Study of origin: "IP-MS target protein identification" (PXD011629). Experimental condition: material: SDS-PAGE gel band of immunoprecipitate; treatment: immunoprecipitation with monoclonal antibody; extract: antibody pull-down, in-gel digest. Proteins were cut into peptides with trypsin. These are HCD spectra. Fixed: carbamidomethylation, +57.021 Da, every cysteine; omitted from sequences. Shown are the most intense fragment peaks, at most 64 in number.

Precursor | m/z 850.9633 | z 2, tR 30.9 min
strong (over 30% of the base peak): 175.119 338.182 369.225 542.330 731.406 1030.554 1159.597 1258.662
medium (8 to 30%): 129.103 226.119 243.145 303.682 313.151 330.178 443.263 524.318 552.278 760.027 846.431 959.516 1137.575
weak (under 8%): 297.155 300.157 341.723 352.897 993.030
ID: LSNKVEAIDVEEAKR
Chance of being right: 0.99
Not ruled out: none
PTMs: none | Elemental formula: C72H125N21O26 | Monoisotopic mass: 1699.9105 Da | Precursor neutral mass: 1699.912 Da | Stretches of unproven order: L1-K4, V10-K14
Identified fragments: 175.119 [y1], 731.406 [y6], 846.431 [y7], 959.516 [y8], 1030.554 [y9], 1159.597 [y10], 1258.662 [y11], 443.263 [b4], 542.330 [b5], 297.155 [b3-H2O], 524.318 [b5-H2O], 243.145 [int(NK)], 300.157 [int(VEA)], 330.178 [int(SNK)]